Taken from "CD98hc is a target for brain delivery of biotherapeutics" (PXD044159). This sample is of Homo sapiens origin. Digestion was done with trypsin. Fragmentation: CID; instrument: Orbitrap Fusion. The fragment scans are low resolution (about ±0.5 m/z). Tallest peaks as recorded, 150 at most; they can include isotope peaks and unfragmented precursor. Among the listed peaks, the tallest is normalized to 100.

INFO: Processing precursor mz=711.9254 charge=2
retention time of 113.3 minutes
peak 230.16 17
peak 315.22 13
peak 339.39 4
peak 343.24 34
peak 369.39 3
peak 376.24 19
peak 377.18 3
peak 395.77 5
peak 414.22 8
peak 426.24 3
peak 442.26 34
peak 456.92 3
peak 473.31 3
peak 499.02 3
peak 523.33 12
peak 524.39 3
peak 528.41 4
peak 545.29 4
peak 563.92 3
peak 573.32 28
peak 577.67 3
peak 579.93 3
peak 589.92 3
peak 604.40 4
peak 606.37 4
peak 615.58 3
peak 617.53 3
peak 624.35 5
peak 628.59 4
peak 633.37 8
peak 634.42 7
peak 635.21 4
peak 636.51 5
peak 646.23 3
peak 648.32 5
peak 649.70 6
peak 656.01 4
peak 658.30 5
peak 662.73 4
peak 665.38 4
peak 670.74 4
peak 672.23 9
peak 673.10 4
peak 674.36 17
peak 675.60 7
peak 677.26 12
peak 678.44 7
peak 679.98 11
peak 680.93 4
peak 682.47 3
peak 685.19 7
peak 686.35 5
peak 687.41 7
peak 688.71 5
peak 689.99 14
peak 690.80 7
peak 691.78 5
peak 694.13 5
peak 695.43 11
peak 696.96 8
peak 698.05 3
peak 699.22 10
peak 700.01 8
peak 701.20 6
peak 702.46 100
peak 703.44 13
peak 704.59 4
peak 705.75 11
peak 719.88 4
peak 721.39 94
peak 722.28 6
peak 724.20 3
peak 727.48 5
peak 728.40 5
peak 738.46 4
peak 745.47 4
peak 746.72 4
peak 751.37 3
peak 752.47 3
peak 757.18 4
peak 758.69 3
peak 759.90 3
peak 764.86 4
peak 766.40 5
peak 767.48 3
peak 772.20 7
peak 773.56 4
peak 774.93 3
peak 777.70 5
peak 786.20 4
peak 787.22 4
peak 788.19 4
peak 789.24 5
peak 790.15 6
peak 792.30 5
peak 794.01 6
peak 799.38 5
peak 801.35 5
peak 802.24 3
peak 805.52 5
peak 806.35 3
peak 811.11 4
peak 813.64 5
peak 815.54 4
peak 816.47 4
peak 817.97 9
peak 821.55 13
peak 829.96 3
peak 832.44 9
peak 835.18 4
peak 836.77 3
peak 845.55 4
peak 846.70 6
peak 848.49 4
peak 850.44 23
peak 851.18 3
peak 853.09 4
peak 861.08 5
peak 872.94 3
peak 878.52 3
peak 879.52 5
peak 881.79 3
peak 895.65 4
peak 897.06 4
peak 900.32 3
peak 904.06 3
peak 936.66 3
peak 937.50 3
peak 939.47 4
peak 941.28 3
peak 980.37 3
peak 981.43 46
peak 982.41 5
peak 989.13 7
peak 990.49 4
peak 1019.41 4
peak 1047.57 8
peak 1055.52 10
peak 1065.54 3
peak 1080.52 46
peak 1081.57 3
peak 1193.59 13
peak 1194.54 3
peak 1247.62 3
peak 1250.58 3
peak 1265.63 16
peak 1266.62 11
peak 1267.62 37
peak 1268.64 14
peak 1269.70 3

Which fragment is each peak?
m/z 376.24: y1
m/z 523.33: y2
m/z 624.35: y3
m/z 721.39: y4
m/z 850.44: y5
m/z 981.43: y6
m/z 1080.52: y7
m/z 343.24: b1
m/z 442.26: b2
m/z 573.32: b3
m/z 702.46: b4
m/z 799.38: b5
m/z 1047.57: b7
m/z 606.37: y3-H2O
m/z 832.44: y5-H2O
m/z 315.22: a1
m/z 545.29: a3
m/z 674.36: a4
m/z 377.18: y1 13C
m/z 524.39: y2 13C
m/z 703.44: b4 13C
m/z 722.28: y4 13C
m/z 982.41: y6 13C
m/z 1081.57: y7 13C

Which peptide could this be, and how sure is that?
[TMT6plex]-LVMEPTFK[TMT6plex] [high, 99%]

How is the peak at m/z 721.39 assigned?
At m/z 721.39 the ion is y4, which denotes the last 4 residues (PTFK), charge 1+.

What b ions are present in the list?
b1, b2, b3, b4, b5 and b7.